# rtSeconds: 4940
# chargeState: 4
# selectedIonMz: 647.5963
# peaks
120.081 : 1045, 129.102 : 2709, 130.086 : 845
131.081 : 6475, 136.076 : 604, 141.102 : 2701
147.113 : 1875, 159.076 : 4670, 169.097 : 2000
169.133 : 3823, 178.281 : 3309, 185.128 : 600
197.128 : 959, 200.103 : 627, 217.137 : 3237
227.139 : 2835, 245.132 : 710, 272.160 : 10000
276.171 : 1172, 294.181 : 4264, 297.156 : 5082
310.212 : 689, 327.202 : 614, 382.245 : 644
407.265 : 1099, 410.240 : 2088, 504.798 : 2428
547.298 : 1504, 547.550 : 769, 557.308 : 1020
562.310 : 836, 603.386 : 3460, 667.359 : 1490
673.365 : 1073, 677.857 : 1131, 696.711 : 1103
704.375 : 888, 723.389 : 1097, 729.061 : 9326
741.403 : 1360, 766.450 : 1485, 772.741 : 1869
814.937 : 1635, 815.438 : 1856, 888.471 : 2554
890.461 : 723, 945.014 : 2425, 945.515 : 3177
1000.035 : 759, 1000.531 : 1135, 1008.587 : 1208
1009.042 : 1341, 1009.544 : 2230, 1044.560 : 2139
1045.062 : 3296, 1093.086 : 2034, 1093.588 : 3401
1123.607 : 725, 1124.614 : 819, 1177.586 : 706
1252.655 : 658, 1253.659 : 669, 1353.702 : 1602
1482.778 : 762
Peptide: SALMPAQLFFKTEDGGKYPVIFK
Estimated probability: 0.99
Chemical formula: C123H187N27O32S
Precursor error: +0.2 ppm
Share of listed intensity explained: 87%
Protein: Phosphatidylinositol 3-kinase catalytic subunit type 3 (PIK3C3, Q8NEB9)
Protein's organism: Homo sapiens
Observed mass: 2586.356 Da
Order not shown by the fragments: S1-A2, G15-K17, P19-V20
Peak annotations: {"272.160": "b3", "729.061": "y19 3+", "131.081": "a2", "297.156": "internal PAQ", "159.076": "b2", "294.181": "y2", "169.133": "internal PV-CO", "603.386": "y5", "1093.588": "y19 2+ M+1", "1045.062": "y18 2+ M+1", "217.137": "internal LM-CO", "945.515": "y16 2+ M+1", "129.102": "y1-H2O", "141.102": "internal PA-CO", "888.471": "y15 2+", "504.798": "y9 2+", "945.014": "y16 2+", "1009.544": "y17 2+ M+1", "1044.560": "y18 2+", "410.240": "internal PAQL", "1093.086": "y19 2+", "169.097": "internal PA", "147.113": "y1", "772.741": "y20 3+", "815.438": "y14 2+ M+1", "814.937": "y14 2+", "1353.702": "y12", "766.450": "y6", "741.403": "y13 2+", "1009.042": "y17 2+", "1008.587": "y9", "276.171": "y2-H2O", "1000.531": "y17-NH3 2+", "696.711": "y18 3+", "407.265": "y3", "120.081": "immonium F", "557.308": "internal PAQLF", "197.128": "internal PV", "704.375": "internal PAQLFF", "130.086": "y1-NH3", "562.310": "y10 2+", "1124.614": "y10 M+1", "1000.035": "y17-H2O 2+", "1123.607": "y10", "245.132": "internal LM", "310.212": "internal PVI", "1253.659": "y11 M+1", "1252.655": "y11", "200.103": "internal AQ", "136.076": "immonium Y", "185.128": "internal AL"}

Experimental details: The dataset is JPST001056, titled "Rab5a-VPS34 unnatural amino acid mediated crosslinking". organism=Homo sapiens. Experimental condition: material: SDS-PAGE gel band of crosslinked product (~126 kDa); treatment: crosslinking with Rab5a(Q79L)-GTP carrying BrCO6K at position 84; crosslinking partner: VPS34 complex II. Cleavage enzyme: trypsin. Instrument | Orbitrap Fusion Lumos.